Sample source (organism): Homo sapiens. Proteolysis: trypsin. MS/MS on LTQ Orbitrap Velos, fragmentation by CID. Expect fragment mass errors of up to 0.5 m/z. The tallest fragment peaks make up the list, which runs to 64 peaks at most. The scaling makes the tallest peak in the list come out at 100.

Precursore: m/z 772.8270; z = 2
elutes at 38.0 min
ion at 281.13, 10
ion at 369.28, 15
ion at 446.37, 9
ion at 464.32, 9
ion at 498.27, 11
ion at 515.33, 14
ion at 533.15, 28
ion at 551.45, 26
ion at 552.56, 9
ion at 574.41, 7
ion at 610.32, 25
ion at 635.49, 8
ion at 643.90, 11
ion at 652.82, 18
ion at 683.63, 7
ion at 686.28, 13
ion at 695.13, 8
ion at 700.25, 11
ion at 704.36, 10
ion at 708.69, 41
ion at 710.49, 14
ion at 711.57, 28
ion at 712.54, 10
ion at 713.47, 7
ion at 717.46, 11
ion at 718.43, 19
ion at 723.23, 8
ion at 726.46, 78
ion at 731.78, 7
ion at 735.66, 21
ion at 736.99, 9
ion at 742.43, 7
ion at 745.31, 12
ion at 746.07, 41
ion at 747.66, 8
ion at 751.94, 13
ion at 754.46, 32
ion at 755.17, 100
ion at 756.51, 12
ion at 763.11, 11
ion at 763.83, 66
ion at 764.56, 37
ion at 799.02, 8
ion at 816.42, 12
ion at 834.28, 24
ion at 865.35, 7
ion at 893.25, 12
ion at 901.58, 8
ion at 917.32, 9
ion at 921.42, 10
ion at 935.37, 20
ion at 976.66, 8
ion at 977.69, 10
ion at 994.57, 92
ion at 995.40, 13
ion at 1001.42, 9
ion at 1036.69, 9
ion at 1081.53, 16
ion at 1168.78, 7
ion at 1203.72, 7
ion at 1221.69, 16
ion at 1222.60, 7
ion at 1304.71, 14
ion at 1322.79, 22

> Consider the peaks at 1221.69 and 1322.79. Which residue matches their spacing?
gap=101.10; residue=threonine (T); residue mass=101.05

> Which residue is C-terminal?
Glycine, G.

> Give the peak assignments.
{"y6": 610.32, "y7": 711.57, "y10": 994.57, "y11": 1081.53, "y12": 1168.78, "b5": 464.32, "b6": 551.45, "b9": 834.28, "b10": 935.37, "b11": 1036.69, "b13": 1221.69, "b14": 1322.79, "b5-H2O": 446.37, "b8-H2O": 745.31, "b9-H2O": 816.42, "b13-H2O": 1203.72, "b14-H2O": 1304.71, "precursor-H2O++": 763.83, "b6 13C": 552.56, "y7 13C": 712.54, "y10 13C": 995.40, "b13 13C": 1222.60}

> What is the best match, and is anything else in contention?
AGM[Oxidation]TSSPDATTGQTFG, very strong, 99%

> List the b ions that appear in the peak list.
b5, b6, b9, b10, b11, b13 and b14.

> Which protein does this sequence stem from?
Zinc finger protein 148 (ZNF148, Q9UQR1), residues 779 to 794.

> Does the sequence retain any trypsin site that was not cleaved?
There are none.

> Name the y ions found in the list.
y6, y7, y10, y11 and y12.